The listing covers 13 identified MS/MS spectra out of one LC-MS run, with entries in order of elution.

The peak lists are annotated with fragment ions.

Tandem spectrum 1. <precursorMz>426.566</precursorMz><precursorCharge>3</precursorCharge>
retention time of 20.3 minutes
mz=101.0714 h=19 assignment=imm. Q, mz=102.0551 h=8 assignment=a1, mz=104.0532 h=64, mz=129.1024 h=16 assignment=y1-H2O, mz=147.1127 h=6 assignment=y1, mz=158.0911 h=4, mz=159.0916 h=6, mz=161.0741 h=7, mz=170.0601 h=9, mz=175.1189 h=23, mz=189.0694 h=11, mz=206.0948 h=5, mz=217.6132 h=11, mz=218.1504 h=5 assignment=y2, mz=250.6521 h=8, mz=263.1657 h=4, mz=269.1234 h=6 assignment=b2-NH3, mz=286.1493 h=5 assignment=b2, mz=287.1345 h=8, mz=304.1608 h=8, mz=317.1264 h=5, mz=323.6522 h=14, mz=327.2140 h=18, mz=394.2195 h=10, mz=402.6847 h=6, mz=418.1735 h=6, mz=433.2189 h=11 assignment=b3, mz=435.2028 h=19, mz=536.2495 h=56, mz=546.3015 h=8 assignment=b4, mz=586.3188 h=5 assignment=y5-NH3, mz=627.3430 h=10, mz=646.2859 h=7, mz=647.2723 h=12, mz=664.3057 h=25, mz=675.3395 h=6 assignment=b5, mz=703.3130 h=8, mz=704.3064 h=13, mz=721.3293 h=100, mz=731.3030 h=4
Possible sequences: {"ERFIEQEKAK": "90%"}
Monoisotopic mass: 1276.6776 Da
Cleavages seen: 6 of 9
Likely also present: MGQTMER [z=2] - 175.1189 is y1 | 189.0694 is b2 | 304.1608 is y2 | 317.1264 is b3 | 418.1735 is b4 | 435.2028 is y3 | 536.2495 is y4 | 664.3057 is y5 | 721.3293 is y6

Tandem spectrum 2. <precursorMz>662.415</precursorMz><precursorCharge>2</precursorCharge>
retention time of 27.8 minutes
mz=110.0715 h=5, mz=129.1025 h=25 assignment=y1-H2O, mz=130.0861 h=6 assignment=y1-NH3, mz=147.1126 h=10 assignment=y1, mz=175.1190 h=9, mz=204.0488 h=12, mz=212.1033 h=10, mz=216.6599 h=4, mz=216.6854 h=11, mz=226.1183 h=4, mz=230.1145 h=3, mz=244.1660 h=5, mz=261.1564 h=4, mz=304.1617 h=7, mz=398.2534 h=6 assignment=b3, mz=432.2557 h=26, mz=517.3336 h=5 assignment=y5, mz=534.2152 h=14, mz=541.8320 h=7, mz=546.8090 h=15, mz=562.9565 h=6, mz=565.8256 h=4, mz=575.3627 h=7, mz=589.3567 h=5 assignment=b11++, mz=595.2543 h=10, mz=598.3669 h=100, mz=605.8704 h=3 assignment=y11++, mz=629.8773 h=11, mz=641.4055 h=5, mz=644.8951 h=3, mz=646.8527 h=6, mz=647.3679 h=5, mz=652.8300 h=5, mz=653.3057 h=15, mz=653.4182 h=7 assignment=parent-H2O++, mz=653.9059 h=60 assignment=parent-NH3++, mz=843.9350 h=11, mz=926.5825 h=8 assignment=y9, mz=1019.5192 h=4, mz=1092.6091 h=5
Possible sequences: {"IQRGPVRGISIK": "90%"}
Monoisotopic mass: 1322.8147 Da
Cleavages seen: 4 of 11

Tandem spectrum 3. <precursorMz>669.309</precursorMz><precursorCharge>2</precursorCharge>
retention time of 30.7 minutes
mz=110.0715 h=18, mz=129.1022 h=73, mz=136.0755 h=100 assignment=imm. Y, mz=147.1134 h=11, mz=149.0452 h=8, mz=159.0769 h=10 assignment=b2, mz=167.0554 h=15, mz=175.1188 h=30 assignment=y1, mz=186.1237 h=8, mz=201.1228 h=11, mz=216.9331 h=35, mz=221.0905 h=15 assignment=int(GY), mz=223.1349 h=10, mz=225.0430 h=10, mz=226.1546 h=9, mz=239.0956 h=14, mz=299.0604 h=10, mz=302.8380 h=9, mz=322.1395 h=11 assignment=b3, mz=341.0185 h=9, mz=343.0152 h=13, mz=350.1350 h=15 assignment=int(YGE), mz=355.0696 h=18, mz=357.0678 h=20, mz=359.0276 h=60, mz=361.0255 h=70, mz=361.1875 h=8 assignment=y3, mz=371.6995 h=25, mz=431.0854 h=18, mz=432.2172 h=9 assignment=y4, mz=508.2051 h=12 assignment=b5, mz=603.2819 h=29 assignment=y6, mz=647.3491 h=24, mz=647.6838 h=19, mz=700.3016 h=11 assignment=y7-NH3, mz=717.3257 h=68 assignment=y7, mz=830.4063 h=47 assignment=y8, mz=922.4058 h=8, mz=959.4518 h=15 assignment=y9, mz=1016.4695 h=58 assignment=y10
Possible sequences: {"TGYGEINGNAGER": "99%"}
Monoisotopic mass: 1336.6008 Da
Cleavages seen: 9 of 12

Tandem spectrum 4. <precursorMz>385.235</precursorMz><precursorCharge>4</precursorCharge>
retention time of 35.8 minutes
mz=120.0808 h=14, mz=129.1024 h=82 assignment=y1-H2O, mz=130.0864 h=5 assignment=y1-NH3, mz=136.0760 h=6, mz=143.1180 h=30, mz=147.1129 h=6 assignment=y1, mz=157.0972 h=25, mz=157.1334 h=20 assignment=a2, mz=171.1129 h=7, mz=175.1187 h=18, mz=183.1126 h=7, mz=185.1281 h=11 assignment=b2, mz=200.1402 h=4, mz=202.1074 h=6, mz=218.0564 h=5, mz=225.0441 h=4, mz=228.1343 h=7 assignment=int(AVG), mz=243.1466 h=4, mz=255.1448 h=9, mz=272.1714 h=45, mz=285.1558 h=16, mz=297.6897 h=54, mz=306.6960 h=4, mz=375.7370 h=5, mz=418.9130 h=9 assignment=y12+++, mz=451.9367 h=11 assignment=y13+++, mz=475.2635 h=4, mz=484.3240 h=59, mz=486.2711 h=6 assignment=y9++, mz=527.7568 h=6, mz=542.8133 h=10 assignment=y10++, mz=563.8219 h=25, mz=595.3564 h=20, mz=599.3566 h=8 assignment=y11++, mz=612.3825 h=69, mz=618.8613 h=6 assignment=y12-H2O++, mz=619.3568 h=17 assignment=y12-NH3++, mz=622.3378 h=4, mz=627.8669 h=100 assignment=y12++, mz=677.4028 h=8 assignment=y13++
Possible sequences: {"LAVGLIAGRRPEGTK": "90%"}
Monoisotopic mass: 1536.9100 Da
Cleavages seen: 6 of 14

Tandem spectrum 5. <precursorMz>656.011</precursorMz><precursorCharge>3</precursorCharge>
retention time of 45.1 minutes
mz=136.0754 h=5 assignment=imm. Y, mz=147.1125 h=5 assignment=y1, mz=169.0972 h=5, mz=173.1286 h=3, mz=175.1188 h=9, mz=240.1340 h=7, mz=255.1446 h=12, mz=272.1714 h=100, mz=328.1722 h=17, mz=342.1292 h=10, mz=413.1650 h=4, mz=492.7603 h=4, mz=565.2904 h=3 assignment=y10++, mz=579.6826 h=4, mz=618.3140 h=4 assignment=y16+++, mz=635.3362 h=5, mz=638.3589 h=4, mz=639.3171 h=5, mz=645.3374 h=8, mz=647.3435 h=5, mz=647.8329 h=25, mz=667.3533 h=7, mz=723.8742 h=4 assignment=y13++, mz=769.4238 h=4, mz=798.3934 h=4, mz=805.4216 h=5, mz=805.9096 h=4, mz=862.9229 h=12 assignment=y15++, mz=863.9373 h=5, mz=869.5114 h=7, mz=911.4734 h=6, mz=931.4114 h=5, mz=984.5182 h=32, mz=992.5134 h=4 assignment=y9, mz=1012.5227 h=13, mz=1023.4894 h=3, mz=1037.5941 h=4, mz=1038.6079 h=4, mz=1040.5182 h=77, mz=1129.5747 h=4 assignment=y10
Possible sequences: {"LKDYAFVHFEDRGAAVK": "90%"}
Monoisotopic mass: 1965.0108 Da
Cleavages seen: 6 of 16

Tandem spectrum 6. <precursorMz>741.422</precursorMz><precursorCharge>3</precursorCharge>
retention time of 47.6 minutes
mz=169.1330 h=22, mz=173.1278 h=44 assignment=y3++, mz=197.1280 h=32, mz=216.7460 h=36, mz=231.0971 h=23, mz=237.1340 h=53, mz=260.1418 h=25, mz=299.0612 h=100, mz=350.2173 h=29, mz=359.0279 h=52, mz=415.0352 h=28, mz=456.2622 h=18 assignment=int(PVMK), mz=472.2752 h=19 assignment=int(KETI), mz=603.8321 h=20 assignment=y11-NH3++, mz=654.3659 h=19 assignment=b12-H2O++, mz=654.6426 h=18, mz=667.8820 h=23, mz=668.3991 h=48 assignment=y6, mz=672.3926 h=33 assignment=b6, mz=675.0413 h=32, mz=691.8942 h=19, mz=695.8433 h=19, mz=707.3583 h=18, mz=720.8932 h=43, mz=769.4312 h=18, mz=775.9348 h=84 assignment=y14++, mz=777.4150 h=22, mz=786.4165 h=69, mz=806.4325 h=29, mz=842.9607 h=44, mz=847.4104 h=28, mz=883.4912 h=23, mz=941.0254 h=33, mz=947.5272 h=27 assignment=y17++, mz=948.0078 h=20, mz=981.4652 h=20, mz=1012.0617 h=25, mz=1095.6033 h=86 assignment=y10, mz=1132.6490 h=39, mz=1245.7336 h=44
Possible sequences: {"TVKETIPVMKPTQTPPEVVK": "90%"}
Monoisotopic mass: 2221.2392 Da
Cleavages seen: 5 of 19

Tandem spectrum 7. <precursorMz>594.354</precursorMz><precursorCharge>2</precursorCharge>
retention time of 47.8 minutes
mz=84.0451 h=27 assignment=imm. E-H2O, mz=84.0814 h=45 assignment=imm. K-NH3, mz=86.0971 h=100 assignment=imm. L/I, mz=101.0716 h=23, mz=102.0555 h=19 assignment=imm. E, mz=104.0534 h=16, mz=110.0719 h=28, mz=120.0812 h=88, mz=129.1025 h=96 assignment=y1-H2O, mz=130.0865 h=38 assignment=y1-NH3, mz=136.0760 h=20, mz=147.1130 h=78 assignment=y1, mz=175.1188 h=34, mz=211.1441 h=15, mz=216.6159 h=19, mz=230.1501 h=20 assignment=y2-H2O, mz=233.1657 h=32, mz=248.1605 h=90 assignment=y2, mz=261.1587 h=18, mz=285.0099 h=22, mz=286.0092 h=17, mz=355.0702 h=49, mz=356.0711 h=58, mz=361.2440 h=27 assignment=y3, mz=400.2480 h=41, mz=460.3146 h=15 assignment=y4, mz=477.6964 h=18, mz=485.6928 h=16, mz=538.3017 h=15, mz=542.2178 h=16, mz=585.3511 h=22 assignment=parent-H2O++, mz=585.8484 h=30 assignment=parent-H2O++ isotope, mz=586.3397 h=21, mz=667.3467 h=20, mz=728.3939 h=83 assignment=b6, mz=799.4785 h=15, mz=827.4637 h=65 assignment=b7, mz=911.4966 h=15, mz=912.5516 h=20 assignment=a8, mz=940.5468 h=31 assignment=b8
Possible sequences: {"RETLVEVLTK": "90%"}
Monoisotopic mass: 1186.6921 Da
Cleavages seen: 4 of 9

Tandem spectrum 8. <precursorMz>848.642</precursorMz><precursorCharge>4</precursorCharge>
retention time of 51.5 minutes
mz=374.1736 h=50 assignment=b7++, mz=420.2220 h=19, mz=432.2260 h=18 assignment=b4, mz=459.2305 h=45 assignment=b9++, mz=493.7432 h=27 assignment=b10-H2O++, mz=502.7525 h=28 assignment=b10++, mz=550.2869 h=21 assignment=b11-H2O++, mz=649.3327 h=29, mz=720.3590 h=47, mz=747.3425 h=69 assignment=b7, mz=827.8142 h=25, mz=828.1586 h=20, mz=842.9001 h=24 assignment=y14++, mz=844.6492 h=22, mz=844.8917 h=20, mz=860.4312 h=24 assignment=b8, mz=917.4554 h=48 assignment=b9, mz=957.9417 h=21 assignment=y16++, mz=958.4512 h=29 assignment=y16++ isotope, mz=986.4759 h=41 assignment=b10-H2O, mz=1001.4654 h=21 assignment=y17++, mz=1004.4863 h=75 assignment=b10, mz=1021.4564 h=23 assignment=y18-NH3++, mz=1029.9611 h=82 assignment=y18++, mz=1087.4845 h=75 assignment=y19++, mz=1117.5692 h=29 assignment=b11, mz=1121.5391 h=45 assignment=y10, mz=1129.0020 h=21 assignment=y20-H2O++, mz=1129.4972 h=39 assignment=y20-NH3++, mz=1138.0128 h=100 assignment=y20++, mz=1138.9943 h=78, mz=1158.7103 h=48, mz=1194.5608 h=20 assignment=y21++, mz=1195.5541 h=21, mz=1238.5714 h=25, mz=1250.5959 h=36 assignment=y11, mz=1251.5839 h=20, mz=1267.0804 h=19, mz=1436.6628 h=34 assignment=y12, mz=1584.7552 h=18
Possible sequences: {"TSSRPAM[Oxidation]IGSLTDGSTETFWESGDEDKNKTK": "90%"}
Monoisotopic mass: 3390.5522 Da
Cleavages seen: 14 of 30

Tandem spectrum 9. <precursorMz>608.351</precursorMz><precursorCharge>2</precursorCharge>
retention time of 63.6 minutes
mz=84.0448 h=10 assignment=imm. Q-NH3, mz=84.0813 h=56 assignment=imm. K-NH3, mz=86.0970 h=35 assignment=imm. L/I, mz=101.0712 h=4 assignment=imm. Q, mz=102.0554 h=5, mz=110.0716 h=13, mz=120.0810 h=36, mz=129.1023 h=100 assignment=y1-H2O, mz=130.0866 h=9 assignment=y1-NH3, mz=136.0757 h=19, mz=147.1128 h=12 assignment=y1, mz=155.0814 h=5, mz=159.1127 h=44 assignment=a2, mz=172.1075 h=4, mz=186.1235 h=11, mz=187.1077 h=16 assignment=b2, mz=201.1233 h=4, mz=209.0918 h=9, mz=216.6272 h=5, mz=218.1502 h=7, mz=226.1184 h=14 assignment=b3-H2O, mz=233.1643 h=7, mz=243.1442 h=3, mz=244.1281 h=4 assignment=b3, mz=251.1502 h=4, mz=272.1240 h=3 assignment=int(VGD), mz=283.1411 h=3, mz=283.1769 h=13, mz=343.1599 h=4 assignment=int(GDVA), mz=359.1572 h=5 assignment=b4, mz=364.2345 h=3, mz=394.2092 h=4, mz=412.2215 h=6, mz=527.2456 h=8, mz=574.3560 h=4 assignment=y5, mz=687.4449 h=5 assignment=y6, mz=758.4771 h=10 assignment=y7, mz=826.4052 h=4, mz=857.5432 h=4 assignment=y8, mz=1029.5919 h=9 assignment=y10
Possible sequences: {"SVGDVALSQIVK": "99%"}
Monoisotopic mass: 1214.6871 Da
Cleavages seen: 7 of 11

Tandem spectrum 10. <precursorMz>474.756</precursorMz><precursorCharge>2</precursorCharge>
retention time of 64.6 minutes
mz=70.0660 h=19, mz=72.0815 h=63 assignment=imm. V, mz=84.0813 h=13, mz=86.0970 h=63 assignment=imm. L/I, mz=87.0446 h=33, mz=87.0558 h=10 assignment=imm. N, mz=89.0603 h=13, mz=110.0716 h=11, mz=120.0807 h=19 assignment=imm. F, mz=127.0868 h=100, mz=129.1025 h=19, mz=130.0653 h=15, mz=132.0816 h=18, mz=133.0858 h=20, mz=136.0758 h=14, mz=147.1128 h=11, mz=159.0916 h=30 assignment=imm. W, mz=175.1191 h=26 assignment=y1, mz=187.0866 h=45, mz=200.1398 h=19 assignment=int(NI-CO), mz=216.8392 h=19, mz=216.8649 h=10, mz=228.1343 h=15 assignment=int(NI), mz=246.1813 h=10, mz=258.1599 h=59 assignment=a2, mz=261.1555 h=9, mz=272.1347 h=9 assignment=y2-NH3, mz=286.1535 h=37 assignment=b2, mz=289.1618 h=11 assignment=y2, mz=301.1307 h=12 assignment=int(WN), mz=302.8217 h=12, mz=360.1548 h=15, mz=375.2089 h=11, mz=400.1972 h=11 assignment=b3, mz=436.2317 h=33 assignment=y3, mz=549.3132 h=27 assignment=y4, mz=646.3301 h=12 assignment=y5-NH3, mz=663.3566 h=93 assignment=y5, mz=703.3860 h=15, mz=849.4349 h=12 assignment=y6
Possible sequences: {"VWNIFNR": "99%"}
Monoisotopic mass: 947.4977 Da
Cleavages seen: 6 of 6

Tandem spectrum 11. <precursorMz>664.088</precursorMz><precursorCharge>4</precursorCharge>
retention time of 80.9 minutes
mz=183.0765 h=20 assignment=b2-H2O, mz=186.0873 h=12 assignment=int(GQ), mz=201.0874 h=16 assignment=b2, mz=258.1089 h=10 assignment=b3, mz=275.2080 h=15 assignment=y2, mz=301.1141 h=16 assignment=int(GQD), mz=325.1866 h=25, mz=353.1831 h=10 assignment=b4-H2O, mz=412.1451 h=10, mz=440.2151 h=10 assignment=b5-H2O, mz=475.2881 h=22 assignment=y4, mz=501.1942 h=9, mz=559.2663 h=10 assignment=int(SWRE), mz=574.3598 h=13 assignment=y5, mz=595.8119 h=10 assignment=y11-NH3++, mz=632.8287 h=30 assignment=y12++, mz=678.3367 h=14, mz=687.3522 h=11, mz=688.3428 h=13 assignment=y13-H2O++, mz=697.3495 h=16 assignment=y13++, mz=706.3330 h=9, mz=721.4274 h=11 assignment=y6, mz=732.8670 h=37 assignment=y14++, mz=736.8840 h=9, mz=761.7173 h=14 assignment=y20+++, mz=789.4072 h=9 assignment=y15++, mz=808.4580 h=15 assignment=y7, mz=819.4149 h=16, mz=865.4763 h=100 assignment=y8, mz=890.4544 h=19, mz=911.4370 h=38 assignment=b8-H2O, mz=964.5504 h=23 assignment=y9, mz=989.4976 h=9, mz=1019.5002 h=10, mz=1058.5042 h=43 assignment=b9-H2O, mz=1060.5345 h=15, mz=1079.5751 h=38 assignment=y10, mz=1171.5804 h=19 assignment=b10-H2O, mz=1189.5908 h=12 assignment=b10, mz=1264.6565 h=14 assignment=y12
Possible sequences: {"EAGLSWREFLAEGQDVGSFVAEKK": "99%"}
Monoisotopic mass: 2652.3184 Da
Cleavages seen: 15 of 23

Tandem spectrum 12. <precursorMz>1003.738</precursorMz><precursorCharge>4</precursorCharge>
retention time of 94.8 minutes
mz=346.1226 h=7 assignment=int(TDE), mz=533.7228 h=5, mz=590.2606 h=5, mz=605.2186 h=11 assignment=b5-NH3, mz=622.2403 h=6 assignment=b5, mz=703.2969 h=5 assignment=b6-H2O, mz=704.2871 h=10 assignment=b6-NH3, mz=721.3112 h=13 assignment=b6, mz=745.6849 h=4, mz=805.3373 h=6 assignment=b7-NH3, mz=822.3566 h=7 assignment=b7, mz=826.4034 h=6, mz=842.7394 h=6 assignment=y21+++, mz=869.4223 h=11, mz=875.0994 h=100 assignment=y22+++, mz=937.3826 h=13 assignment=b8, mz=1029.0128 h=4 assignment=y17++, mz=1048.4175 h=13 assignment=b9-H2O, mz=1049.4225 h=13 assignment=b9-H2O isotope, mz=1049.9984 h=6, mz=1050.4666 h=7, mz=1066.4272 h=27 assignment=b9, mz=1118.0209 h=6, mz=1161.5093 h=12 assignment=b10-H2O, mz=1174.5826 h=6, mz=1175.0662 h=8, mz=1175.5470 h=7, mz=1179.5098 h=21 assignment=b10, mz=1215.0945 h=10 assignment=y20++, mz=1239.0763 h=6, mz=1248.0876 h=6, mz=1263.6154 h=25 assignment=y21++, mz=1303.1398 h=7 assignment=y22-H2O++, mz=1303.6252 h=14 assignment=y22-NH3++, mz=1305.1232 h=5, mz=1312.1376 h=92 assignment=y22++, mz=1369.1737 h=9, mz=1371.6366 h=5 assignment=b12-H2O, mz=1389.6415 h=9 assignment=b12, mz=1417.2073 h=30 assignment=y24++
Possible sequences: {"QQSYDVTDELPLPPGWEMTFTATGQRYFLNHIEK": "90%"}
Monoisotopic mass: 4010.9149 Da
Cleavages seen: 10 of 33

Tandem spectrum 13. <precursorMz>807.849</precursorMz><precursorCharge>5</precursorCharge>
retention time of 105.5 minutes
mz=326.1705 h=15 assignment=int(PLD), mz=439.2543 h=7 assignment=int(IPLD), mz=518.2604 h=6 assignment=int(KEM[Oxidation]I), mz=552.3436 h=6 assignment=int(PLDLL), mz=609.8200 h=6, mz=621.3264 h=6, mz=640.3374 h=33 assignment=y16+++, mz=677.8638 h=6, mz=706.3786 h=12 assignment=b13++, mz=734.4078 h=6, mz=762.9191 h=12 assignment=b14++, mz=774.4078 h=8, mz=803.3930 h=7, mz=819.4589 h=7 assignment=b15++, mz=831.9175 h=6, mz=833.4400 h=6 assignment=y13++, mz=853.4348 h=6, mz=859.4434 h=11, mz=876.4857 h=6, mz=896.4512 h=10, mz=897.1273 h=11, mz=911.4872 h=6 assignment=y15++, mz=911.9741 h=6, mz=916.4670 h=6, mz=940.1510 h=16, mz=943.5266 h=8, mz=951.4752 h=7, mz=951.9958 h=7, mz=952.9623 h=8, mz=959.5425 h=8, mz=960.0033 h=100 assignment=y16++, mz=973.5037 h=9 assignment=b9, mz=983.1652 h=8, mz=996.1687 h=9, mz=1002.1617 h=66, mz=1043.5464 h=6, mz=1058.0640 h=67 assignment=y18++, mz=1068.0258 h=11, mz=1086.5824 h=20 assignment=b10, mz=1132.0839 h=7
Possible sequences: {"GILDAVKEM[Oxidation]IPLDLLLAVPVPGVNIEEHLQLRQEEK": "90%"}
Monoisotopic mass: 4034.2126 Da
Cleavages seen: 9 of 35

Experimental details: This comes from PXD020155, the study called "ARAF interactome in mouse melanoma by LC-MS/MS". This one is from Mus musculus. The study asks which proteins bind ARAF in NRAS-mutated mouse melanoma cells. Endogenous ARAF was immunoprecipitated from ARAF-only cells (BRAF and CRAF double knockout, 5 replicates) and from control cells with shRNA knockdown of ARAF (4 replicates). The immune complexes were compared by label-free quantitative LC-MS/MS. Sample details: strain: NRAS-mutated mouse melanoma cells; material: cultured melanoma cells; medium: HAM F-12 with 10% fetal bovine serum; extract: anti-ARAF immunoprecipitation, on-bead tryptic digest. The proteins were cleaved with trypsin. The spectra come from Q Exactive HF-X, and fragmentation was by HCD.